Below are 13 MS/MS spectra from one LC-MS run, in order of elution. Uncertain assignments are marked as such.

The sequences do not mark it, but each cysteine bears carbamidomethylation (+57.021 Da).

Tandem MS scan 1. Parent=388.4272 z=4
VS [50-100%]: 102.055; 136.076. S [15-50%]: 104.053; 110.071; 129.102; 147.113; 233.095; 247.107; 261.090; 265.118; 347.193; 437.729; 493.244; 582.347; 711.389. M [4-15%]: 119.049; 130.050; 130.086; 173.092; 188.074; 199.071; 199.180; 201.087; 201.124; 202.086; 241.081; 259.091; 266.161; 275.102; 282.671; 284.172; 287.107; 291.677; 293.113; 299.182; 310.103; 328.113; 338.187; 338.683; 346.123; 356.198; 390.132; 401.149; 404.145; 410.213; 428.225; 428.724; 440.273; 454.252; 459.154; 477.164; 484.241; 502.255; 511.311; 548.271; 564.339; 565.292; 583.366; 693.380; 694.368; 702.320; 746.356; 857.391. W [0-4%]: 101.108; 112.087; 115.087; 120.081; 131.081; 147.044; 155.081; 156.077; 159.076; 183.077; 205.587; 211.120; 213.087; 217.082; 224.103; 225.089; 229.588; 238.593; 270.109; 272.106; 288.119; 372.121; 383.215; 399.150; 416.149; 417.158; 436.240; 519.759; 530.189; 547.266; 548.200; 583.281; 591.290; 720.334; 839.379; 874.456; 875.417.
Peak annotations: y(1)+ +K at 147.113; y(2)+ +H at 284.172; y(3)+ +R at 440.273; y(4)+ +A at 511.311; y(5)+ +A at 582.347; y(5)++ at 291.677; y(6)+ +E at 711.389; y(6)++ at 356.198; y(7)+ +Y at 874.456; y(7)++ at 437.729; y(8)++ +E at 502.255; b(2)+ +ME at 261.090; b(3)+ +E at 390.132; b(4)+ +S at 477.164; b(5)+ +A at 548.200; y(1)-H2O+ at 129.102; y(1)-NH3+ at 130.086; y(2)-H2O+ at 266.161; y(6)-H2O+ at 693.380; y(6)-NH3+ at 694.368; y(6)-H2O++ at 347.193; y(7)-H2O++ at 428.724; y(8)-H2O++ at 493.244; b(3)-H2O+ at 372.121; b(4)-H2O+ at 459.154; b(5)-H2O+ at 530.189; a(2)+ at 233.095; int SA-CO at 131.081; int SA at 159.076; int AE-CO at 173.092; int AE-H2O at 183.077; int ES-H2O at 199.071; int AE at 201.087; int ES at 217.082; int EE-H2O at 241.081; int EE at 259.091; int EY-CO at 265.118; int ESA-H2O at 270.109; int EY-H2O at 275.102; int ESA at 288.119; int EY at 293.113; int AAR at 299.182; int EES-H2O at 328.113; int EES at 346.123; int EESA at 417.158; int EAAR at 428.225; int AARH at 436.240; K immonium at 101.108; E immonium at 102.055; M immonium at 104.053; H immonium at 110.071; R-NH3 immonium at 112.087; Y immonium at 136.076
Possible peptides:
#1 MEESAEYEAARHK [99%]
Chemical formula: C64H99N19O24S
Protein's organism: Homo sapiens

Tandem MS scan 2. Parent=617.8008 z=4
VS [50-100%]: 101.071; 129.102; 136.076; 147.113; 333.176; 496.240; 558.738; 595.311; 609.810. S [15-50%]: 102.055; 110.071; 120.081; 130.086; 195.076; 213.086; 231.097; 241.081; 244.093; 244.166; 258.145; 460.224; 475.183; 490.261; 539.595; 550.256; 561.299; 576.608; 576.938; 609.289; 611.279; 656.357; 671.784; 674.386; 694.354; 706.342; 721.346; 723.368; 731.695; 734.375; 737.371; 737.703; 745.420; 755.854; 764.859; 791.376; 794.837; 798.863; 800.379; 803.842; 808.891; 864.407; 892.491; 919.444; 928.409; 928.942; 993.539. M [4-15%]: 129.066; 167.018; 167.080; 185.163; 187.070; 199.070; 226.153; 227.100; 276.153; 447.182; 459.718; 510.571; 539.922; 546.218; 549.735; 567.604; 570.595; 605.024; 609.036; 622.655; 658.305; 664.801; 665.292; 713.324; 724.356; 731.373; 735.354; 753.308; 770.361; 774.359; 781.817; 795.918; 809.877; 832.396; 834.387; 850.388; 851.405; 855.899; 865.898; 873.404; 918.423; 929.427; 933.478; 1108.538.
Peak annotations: y(1)+ +K at 147.113; y(2)+ +E at 276.153; y(3)+ +G at 333.176; y(4)+ +Y at 496.240; y(5)+ +V at 595.311; y(6)+ +Q at 723.368; y(14)++ at 795.918; y(18)+++ at 694.354; y(19)+++ +E at 737.371; b(14)+++ at 539.922; b(15)++ +Q at 873.404; b(19)+++ at 731.695; y(1)-H2O+ at 129.102; y(1)-NH3+ at 130.086; y(2)-H2O+ at 258.145; y(6)-NH3+ at 706.342; y(7)-NH3+ at 834.387; b(2)-H2O+ at 241.081; b(11)-H2O++ at 664.801; b(11)-NH3++ at 665.292; b(12)-H2O++ at 721.346; b(13)-H2O++ at 764.859; b(14)-H2O++ at 800.379; b(15)-H2O++ at 864.407; b(16)-NH3++ at 928.942; a(1)+ at 102.055; a(2)+ at 231.097; Q immonium at 101.071; H immonium at 110.071; Y immonium at 136.076; y(19)+++ isotope at 737.703
Possible peptides:
#1 EEESEHHLQRAISAQQVYGEK [99%]
Chemical formula: C104H162N32O38
Protein's organism: Homo sapiens

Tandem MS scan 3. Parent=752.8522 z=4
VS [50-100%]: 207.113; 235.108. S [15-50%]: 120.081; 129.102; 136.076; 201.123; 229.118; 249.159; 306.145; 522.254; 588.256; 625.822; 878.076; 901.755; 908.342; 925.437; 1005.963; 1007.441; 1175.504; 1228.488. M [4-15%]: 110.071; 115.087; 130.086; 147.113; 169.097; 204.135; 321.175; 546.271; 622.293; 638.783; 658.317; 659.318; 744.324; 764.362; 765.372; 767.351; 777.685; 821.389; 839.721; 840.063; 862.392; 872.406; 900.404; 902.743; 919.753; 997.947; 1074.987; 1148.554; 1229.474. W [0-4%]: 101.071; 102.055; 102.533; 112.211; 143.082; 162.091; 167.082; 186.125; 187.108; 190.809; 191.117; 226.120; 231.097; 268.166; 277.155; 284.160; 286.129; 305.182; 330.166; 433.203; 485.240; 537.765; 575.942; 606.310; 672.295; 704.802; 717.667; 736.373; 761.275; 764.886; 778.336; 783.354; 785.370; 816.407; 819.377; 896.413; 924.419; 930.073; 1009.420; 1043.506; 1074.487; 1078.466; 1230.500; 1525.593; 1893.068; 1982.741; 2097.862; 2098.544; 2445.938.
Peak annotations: y(1)+ +K at 147.113; y(2)+ +G at 204.135; y(3)+ +T at 305.182; y(8)+ at 821.389; y(12)++ at 625.822; y(20)++ at 1005.963; y(21)++ +H at 1074.487; y(25)+++ at 839.721; y(26)+++ +N(+0.98) at 878.076; y(27)+++ +A at 901.755; y(28)+++ +A at 925.437; b(2)+ +SF at 235.108; b(3)+ +A at 306.145; y(1)-H2O+ at 129.102; y(1)-NH3+ at 130.086; y(2)-H2O+ at 186.125; y(2)-NH3+ at 187.108; a(2)+ at 207.113; int AA-CO at 115.087; int AA at 143.082; Q immonium at 101.071; E immonium at 102.055; H immonium at 110.071; F immonium at 120.081; y(21)++ isotope at 1074.987
Possible peptides:
#1 SFAAN(+0.98)GIQAHPESSTGSDARTTAESQTTGK [80%]
#2 SFAANGIQ(+0.98)AHPESSTGSDARTTAESQTTGK [5%]
Protein's organism: Homo sapiens

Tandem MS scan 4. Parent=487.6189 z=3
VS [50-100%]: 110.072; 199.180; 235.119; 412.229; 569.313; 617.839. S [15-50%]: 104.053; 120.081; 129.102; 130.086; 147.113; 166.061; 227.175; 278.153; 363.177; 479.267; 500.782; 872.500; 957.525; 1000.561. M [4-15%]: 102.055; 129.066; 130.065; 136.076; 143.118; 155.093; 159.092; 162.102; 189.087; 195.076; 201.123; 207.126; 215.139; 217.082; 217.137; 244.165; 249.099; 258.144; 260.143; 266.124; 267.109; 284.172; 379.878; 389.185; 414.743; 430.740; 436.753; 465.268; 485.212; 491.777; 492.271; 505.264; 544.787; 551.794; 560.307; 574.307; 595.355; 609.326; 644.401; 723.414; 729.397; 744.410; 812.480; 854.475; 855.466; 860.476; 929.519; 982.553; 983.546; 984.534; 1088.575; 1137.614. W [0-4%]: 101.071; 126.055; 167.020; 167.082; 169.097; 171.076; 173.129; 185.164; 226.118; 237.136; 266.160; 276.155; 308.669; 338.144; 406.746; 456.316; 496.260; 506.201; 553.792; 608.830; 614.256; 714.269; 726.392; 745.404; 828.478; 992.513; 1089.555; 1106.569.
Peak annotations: y(1)+ +K at 147.113; y(2)+ +M at 278.153; y(7)+ at 872.500; y(7)++ at 436.753; y(8)+ +Q at 1000.561; y(8)++ at 500.782; y(9)+ +H at 1137.614; y(9)++ at 569.313; y(9)+++ at 379.878; y(10)++ +P at 617.839; y(10)+++ at 412.229; b(2)+ +LL at 227.175; y(1)-H2O+ at 129.102; y(1)-NH3+ at 130.086; y(2)-H2O+ at 260.143; y(3)-H2O+ at 389.185; y(8)-H2O+ at 982.553; y(8)-H2O++ at 491.777; y(8)-NH3++ at 492.271; y(9)-H2O++ at 560.307; y(10)-H2O++ at 608.830; y(10)-NH3++ at 609.326; a(2)+ at 199.180; int PH-CO at 207.126; int QP at 226.118; int PH at 235.119; int HQ at 266.124; int PHQ at 363.177; int PRIVE at 595.355; int PRIVEM at 726.392; Q immonium at 101.071; E immonium at 102.055; M immonium at 104.053; H immonium at 110.072
Possible peptides:
#1 LLPHQPRIVEMK [99%]
Chemical formula: C66H113N19O16S

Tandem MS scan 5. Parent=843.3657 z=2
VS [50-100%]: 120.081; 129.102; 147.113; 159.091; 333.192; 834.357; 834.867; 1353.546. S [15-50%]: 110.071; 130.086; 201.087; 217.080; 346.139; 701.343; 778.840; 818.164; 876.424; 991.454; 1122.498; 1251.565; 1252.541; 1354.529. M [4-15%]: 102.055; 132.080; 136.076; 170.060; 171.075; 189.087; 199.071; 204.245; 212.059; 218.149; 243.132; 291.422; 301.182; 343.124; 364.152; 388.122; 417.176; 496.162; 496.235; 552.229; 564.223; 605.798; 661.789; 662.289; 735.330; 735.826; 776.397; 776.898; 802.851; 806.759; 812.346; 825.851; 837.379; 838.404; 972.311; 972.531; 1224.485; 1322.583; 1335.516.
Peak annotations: y(1)+ +K at 147.113; y(2)+ +W at 333.192; y(7)+ at 876.424; y(8)+ +N(+0.98) at 991.454; y(8)++ at 496.235; y(9)+ +M at 1122.498; y(10)+ +E at 1251.565; y(11)+ +A at 1322.583; y(11)++ at 661.789; y(12)++ +F at 735.330; y(13)++ +S at 778.840; b(2)+ +ES at 217.080; b(3)+ +F at 364.152; b(5)+ +AE at 564.223; b(11)+ at 1224.485; b(12)+ +E at 1353.546; y(1)-H2O+ at 129.102; y(1)-NH3+ at 130.086; b(2)-H2O+ at 199.071; b(3)-H2O+ at 346.139; b(4)-H2O+ at 417.176; b(12)-H2O+ at 1335.516; a(1)+ at 102.055; a(2)+ at 189.087; prec-H2O++ at 834.357; prec-NH3++ at 834.867; int AE at 201.087; F immonium at 120.081; W immonium at 159.091; y(11)++ isotope at 662.289; y(12)++ isotope at 735.826
Possible peptides:
#1 ESFAEMN(+0.98)RGSNEWK [95%]
Chemical formula: C71H104N20O26S
Protein's organism: Homo sapiens

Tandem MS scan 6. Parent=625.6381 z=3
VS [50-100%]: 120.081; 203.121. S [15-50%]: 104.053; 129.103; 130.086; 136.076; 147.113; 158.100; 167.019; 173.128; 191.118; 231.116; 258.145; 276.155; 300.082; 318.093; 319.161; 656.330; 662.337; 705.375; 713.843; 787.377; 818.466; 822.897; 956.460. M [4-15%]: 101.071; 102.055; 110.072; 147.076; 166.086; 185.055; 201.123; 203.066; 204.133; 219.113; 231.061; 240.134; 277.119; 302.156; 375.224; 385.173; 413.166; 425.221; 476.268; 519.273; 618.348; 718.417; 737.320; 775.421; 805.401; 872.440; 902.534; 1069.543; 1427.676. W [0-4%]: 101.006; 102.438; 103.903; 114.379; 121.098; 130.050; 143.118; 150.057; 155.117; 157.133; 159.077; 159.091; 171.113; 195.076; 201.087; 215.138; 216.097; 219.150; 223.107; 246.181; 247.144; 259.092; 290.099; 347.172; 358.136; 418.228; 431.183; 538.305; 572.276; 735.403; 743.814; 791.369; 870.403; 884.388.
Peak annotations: y(1)+ +K at 147.113; y(2)+ +E at 276.155; y(3)+ +V at 375.224; y(4)+ +T at 476.268; y(8)+ at 956.460; y(9)+ +I at 1069.543; y(11)++ +NQ at 656.330; y(12)++ +N(+0.98) at 713.843; y(13)++ +F at 787.377; y(14)++ +A at 822.897; y(15)++ +V at 872.440; b(2)+ +MV at 231.116; b(3)+ +A at 302.156; y(1)-H2O+ at 129.103; y(1)-NH3+ at 130.086; y(2)-H2O+ at 258.145; b(14)-H2O++ at 791.369; a(2)+ at 203.121; int VA-CO at 143.118; int VA at 171.113; int VT-CO at 173.128; int AF-CO at 191.118; int VT at 201.123; int AF at 219.113; int N(+0.98)NQ at 358.136; Q immonium at 101.071; E immonium at 102.055; M immonium at 104.053; H immonium at 110.072; F immonium at 120.081
Possible peptides:
#1 MVAFN(+0.98)NQIDHEVTVEK [90%]
#2 MVAFNN(+0.98)QIDHEVTVEK [5%]
Chemical formula: C81H127N21O28S
Protein's organism: Homo sapiens

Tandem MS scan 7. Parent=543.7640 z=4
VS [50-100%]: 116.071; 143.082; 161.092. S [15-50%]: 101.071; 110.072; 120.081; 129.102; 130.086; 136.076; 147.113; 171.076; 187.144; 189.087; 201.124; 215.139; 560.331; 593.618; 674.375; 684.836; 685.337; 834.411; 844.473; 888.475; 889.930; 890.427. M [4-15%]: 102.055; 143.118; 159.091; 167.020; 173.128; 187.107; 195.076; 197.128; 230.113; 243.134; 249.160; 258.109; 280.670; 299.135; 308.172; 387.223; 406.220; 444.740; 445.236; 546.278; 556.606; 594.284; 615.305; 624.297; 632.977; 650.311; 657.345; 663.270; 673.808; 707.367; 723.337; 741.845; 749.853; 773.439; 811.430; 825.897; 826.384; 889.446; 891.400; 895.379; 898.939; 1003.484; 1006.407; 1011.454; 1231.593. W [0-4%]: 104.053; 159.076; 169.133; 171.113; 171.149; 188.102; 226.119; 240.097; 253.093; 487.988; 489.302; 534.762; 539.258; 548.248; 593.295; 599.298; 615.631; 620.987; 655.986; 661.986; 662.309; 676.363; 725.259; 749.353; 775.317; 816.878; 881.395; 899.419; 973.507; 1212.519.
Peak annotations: y(1)+ +K at 147.113; y(3)+ +RW at 489.302; y(4)+ +A at 560.331; y(4)++ at 280.670; y(5)+ +N at 674.375; y(6)+ +V at 773.439; y(6)++ at 387.223; y(7)+ +D at 888.475; y(7)++ at 444.740; y(8)+ +D at 1003.484; y(10)+ +DL at 1231.593; y(11)++ +H at 684.836; y(12)++ +E at 749.353; y(14)++ +GL at 834.411; y(14)+++ at 556.606; y(15)+++ +Q at 599.298; y(16)+++ +T at 632.977; y(17)+++ +S at 661.986; b(2)+ +ST at 189.087; y(1)-H2O+ at 129.102; y(1)-NH3+ at 130.086; y(5)-NH3+ at 657.345; y(14)-NH3++ at 825.897; y(15)-H2O++ at 889.446; y(15)-NH3++ at 889.930; b(2)-H2O+ at 171.076; b(3)-H2O+ at 258.109; a(2)+ at 161.092; prec-H2O++++ at 539.258; int GL-CO at 143.118; int GL at 171.113; int LE-CO at 215.139; int TQ at 230.113; int LE at 243.134; int HD at 253.093; Q immonium at 101.071; E immonium at 102.055; H immonium at 110.072; W immonium at 159.091; y(11)++ isotope at 685.337; y(15)-NH3++ isotope at 890.427
Possible peptides:
#1 STSTQGLEHDLDDVNARWK [99%]
Chemical formula: C91H142N28O34
Protein's organism: Homo sapiens

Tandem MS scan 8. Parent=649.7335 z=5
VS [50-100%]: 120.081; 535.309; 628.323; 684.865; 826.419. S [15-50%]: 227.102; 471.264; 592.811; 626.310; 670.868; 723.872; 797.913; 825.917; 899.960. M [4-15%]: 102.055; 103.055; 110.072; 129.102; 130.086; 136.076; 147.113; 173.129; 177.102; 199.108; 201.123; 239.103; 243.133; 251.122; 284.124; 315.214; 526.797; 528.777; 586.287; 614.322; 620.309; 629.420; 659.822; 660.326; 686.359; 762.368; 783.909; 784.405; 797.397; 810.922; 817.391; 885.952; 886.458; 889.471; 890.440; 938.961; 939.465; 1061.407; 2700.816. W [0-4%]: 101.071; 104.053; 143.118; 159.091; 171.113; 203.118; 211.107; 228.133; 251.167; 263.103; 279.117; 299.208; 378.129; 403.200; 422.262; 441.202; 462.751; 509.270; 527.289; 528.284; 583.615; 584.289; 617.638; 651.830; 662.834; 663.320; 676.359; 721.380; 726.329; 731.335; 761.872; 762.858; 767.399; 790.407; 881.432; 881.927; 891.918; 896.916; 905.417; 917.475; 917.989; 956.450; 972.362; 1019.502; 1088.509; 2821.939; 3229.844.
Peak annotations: y(1)+ +K at 147.113; y(5)+ at 629.420; y(5)++ at 315.214; y(7)++ +VD at 422.262; y(9)++ +PE at 535.309; y(12)++ +FDD at 723.872; y(13)++ +F at 797.397; y(14)++ +G at 825.917; y(15)++ +E at 890.440; y(16)++ +P at 938.961; y(16)+++ at 626.310; b(9)++ at 528.284; b(10)++ +E at 592.811; b(11)++ +A at 628.323; b(12)++ +L at 684.865; b(14)++ +PE at 797.913; b(15)++ +G at 826.419; b(16)++ +F at 899.960; b(19)++ +FDD at 1088.509; y(1)-H2O+ at 129.102; y(1)-NH3+ at 130.086; y(9)-NH3++ at 526.797; y(15)-H2O++ at 881.432; y(15)-NH3++ at 881.927; b(10)-NH3++ at 584.289; b(12)-NH3++ at 676.359; int PE-CO at 199.108; int PE at 227.102; int FD at 263.103; int PEG at 284.124; int FDD at 378.129; E immonium at 102.055; F immonium at 120.081; y(16)++ isotope at 939.465
Possible peptides:
#1 VVERRENTAEALPEGFFDDPEVDARVRK [90%]
Chemical formula: C140H222N42O47
Protein's organism: Homo sapiens

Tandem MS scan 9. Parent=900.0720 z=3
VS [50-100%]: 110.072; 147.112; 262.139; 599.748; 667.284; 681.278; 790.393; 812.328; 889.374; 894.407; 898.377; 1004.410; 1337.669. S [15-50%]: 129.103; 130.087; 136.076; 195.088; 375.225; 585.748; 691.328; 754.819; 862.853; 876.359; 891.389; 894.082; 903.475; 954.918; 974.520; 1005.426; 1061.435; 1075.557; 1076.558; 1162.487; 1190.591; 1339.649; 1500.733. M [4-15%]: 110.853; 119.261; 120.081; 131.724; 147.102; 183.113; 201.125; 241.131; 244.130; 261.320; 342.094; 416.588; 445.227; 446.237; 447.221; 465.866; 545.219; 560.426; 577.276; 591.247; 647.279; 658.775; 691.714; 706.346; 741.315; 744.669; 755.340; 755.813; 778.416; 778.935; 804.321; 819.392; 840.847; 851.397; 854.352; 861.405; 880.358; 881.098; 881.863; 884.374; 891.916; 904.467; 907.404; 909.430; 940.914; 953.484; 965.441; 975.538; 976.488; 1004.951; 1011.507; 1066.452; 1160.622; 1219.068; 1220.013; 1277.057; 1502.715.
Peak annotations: y(1)+ +K at 147.112; y(2)+ +D at 262.139; y(3)+ +L at 375.225; y(5)+ +SD at 577.276; y(6)+ +N at 691.328; y(7)+ +V at 790.393; y(8)+ +I at 903.475; y(9)+ +A at 974.520; y(10)+ +T at 1075.557; y(11)+ +D at 1190.591; y(12)+ +F at 1337.669; y(13)+ +Y at 1500.733; y(14)++ +H at 819.392; b(5)+ at 647.279; b(7)+ +QN at 889.374; b(8)+ +N(+0.98) at 1004.410; b(9)+ +G at 1061.435; b(10)++ +H at 599.748; b(11)++ +Y at 681.278; b(12)++ +F at 754.819; b(13)++ +D at 812.328; b(14)++ +T at 862.853; b(15)++ +A at 898.377; b(16)++ +I at 954.918; b(20)++ at 1162.487; y(1)-H2O+ at 129.103; y(1)-NH3+ at 130.087; y(2)-H2O+ at 244.130; b(2)-NH3+ at 241.131; b(10)-NH3++ at 591.247; b(14)-NH3++ at 854.352; prec-H2O+++ at 894.082; prec-NH3+++ at 894.407; int GH at 195.088; H immonium at 110.072; F immonium at 120.081; Y immonium at 136.076; y(10)+ isotope at 1076.558
Possible peptides:
#1 TREMEQNN(+0.98)GHYFDTAIVNSDLDK [98%]
Chemical formula: C113H172N32O43S
Protein's organism: Homo sapiens

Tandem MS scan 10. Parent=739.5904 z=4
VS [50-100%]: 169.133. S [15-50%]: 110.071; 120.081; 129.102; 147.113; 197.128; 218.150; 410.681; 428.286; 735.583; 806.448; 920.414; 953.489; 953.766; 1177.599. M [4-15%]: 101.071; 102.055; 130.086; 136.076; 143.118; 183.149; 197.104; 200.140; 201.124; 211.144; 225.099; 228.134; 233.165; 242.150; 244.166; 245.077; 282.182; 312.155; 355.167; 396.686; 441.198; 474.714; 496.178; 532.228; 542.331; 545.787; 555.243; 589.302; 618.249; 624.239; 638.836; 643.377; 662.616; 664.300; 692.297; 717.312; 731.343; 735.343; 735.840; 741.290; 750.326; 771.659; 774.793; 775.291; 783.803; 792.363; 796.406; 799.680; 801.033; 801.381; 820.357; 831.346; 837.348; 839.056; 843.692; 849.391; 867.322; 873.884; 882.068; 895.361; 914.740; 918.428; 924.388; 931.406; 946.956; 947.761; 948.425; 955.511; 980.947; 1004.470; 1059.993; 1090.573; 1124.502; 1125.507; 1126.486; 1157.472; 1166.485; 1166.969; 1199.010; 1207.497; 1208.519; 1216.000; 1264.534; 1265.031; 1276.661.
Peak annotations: y(1)+ +K at 147.113; y(2)+ +A at 218.150; y(4)+ +PI at 428.286; y(5)+ +N at 542.331; y(6)+ +T at 643.377; y(7)+ +Y at 806.448; y(9)+ +HF at 1090.573; y(9)++ at 545.787; y(10)+ +S at 1177.599; y(10)++ at 589.302; y(11)+ +V at 1276.661; y(11)++ at 638.836; y(14)++ +DSL at 796.406; y(16)++ +DE at 918.428; y(17)++ +G at 946.956; y(18)++ +D at 1004.470; y(21)+++ +HQQ at 801.033; y(22)+++ +N at 839.056; y(23)+++ +E at 882.068; y(24)+++ +D at 920.414; b(2)+ +PV at 197.128; b(3)+ +D at 312.155; b(4)+ +E at 441.198; b(5)+ +N at 555.243; b(6)+ +H at 692.297; b(7)+ +Q at 820.357; b(7)++ at 410.681; b(8)+ +Q at 948.425; b(8)++ at 474.714; b(9)++ +D at 532.228; b(11)++ +GD at 618.249; b(14)++ +EDS at 783.803; b(19)+++ at 717.312; b(20)+++ +Y at 771.659; b(21)++ +T at 1207.497; b(22)++ +N at 1264.534; y(1)-H2O+ at 129.102; y(1)-NH3+ at 130.086; y(2)-H2O+ at 200.140; y(2)-NH3+ at 201.124; y(19)-NH3++ at 1059.993; b(14)-H2O++ at 774.793; b(14)-NH3++ at 775.291; b(15)-H2O++ at 831.346; b(17)-H2O++ at 924.388; b(21)-NH3++ at 1199.010; a(2)+ at 169.133; a(6)+ at 664.300; a(7)+ at 792.363; prec-NH3++++ at 735.343; int PI-CO at 183.149; int SH-CO at 197.104; int PI at 211.144; int SH at 225.099; int DE at 245.077; int PIA at 282.182; int DENH at 496.178; Q immonium at 101.071; E immonium at 102.055; H immonium at 110.071; F immonium at 120.081; Y immonium at 136.076; b(22)++ isotope at 1265.031
Possible peptides:
#1 PVDENHQQDGDEDSLVSHFYTNPIAK [99%]
Chemical formula: C127H187N35O47
Protein's organism: Homo sapiens

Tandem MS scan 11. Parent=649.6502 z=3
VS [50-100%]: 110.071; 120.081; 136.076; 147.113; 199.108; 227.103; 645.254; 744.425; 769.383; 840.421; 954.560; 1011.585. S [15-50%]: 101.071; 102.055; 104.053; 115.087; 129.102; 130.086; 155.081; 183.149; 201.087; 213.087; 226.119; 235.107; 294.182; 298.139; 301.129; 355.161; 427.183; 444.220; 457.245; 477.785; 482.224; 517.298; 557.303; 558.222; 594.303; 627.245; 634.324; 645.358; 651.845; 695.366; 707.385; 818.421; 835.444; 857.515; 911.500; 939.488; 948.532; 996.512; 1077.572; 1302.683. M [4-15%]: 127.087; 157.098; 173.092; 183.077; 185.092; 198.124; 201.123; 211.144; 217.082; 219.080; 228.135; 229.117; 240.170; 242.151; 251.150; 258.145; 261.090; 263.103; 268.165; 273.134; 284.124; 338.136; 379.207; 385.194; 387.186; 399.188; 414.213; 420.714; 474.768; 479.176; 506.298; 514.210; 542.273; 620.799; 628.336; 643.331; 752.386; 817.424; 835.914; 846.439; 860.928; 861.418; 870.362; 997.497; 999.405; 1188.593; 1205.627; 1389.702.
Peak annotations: y(1)+ +K at 147.113; y(2)+ +F at 294.182; y(3)+ +Y at 457.245; y(4)+ +H at 594.303; y(5)+ +L at 707.385; y(6)+ +Q at 835.444; y(7)+ +L at 948.532; y(7)++ at 474.768; y(8)+ +E at 1077.572; y(9)+ +Q at 1205.627; y(10)+ +P at 1302.683; y(10)++ at 651.845; y(11)+ +S at 1389.702; y(11)++ at 695.366; y(14)++ +AEM at 860.928; b(2)+ +PE at 227.103; b(3)+ +A at 298.139; b(4)+ +E at 427.183; b(5)+ +M at 558.222; b(6)+ +S at 645.254; b(8)+ +PQ at 870.362; b(9)+ +E at 999.405; y(1)-H2O+ at 129.102; y(1)-NH3+ at 130.086; y(6)-NH3+ at 818.421; y(9)-NH3+ at 1188.593; y(10)-NH3++ at 643.331; b(6)-H2O+ at 627.245; a(2)+ at 199.108; a(4)+ at 399.188; int SP-CO at 157.098; int EA-CO at 173.092; int EA-H2O at 183.077; int SP at 185.092; int PQ-CO at 198.124; int EA at 201.087; int MS at 219.080; int PQ at 226.119; int LQ at 242.151; int LH at 251.150; int EM at 261.090; int HY-CO at 273.134; int HY at 301.129; int PQE at 355.161; int QLH at 379.207; int LHY at 414.213; int QLHY at 542.273; Q immonium at 101.071; E immonium at 102.055; M immonium at 104.053; H immonium at 110.071; F immonium at 120.081; Y immonium at 136.076
Possible peptides:
#1 PEAEMSPQELQLHYFK [99%]
Chemical formula: C88H131N21O27S
Protein's organism: Homo sapiens

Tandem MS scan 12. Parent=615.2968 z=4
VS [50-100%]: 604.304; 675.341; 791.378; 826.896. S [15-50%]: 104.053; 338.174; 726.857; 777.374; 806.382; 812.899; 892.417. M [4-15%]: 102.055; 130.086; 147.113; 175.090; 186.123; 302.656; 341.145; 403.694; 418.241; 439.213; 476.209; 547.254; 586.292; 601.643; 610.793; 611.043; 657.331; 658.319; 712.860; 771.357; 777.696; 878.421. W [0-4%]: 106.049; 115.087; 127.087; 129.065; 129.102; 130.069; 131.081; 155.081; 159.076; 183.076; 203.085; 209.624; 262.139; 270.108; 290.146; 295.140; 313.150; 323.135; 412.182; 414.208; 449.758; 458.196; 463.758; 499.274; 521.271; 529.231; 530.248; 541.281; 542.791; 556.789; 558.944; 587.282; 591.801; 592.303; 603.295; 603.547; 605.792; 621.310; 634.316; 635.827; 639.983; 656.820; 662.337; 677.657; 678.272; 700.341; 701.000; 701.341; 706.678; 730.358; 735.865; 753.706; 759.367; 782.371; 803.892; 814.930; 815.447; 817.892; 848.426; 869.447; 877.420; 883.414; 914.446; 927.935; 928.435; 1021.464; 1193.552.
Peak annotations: y(1)+ +K at 147.113; y(2)+ +D at 262.139; y(3)+ +R at 418.241; y(3)++ at 209.624; y(5)+ +GE at 604.304; y(5)++ at 302.656; y(6)+ +A at 675.341; y(6)++ at 338.174; y(7)+ +M at 806.382; y(7)++ at 403.694; y(8)+ +A at 877.420; y(8)++ at 439.213; y(15)+++ at 601.643; y(16)+++ +D at 639.983; y(18)+++ +AE at 706.678; y(19)+++ +A at 730.358; y(20)+++ +S at 759.367; b(2)+ +(-17.03)-QA at 183.076; b(3)+ +S at 270.108; b(4)+ +A at 341.145; b(5)+ +A at 412.182; b(11)++ at 605.792; b(12)++ +L at 662.337; b(13)++ +E at 726.857; b(14)++ +E at 791.378; b(15)++ +A at 826.896; b(16)++ +M at 892.417; b(17)++ +A at 927.935; b(21)+++ at 771.357; y(1)-H2O+ at 129.102; y(1)-NH3+ at 130.086; y(5)-H2O+ at 586.292; y(5)-NH3+ at 587.282; y(6)-H2O+ at 657.331; y(6)-NH3+ at 658.319; b(4)-H2O+ at 323.135; b(11)-NH3+ at 1193.552; b(14)-H2O++ at 782.371; b(15)-H2O++ at 817.892; b(16)-H2O++ at 883.414; a(2)+ at 155.081; a(4)+ at 313.150; prec-H2O++++ at 610.793; prec-NH3++++ at 611.043; int AG at 129.065; int AS-CO at 131.081; int AS at 159.076; int AM-CO at 175.090; int AM at 203.085; int AGER at 414.208; int GERD at 458.196; E immonium at 102.055; M immonium at 104.053; b(17)++ isotope at 928.435
Possible peptides:
#1 (-17.03)-QASAAEDRIRELEEAMAGERDK [99%]
Chemical formula: C99H164N32O39S
Protein's organism: Homo sapiens

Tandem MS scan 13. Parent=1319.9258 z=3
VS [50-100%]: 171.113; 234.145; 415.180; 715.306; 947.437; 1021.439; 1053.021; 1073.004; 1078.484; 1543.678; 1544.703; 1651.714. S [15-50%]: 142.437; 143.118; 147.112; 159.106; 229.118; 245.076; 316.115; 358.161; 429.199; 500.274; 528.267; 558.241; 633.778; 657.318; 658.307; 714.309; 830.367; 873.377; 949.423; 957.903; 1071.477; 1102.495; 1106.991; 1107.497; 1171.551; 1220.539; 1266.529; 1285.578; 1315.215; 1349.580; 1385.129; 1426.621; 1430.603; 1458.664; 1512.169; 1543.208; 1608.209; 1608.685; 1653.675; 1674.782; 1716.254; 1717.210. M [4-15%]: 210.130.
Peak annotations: y(1)+ +K at 147.112; y(2)+ +S at 234.145; y(8)+ at 947.437; y(9)+ +M at 1078.484; y(11)+ +GM at 1266.529; y(11)++ at 633.778; y(12)++ +Y at 715.306; y(17)++ at 1021.439; y(27)++ at 1543.208; b(2)+ +VA at 171.113; b(4)+ +ED at 415.180; b(5)+ +L at 528.267; b(6)+ +E at 657.318; b(8)+ +SE at 873.377; a(2)+ at 143.118; a(5)+ at 500.274; int AED at 316.115; int EDL at 358.161; int AEDL at 429.199; int PRDETD at 714.309
Possible peptides:
#1 VAEDLESEGLM(+15.99)AEEVQAVQQQEVYGMMPRDETDSK [90%]
Chemical formula: C163H261N43O65S3
Protein's organism: Homo sapiens

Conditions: The sample was obtained from Homo sapiens. Sample details: method: Q Exactive, LC-MS/MS. Enzyme used for proteolysis: trypsin. Peptides were fragmented with HCD.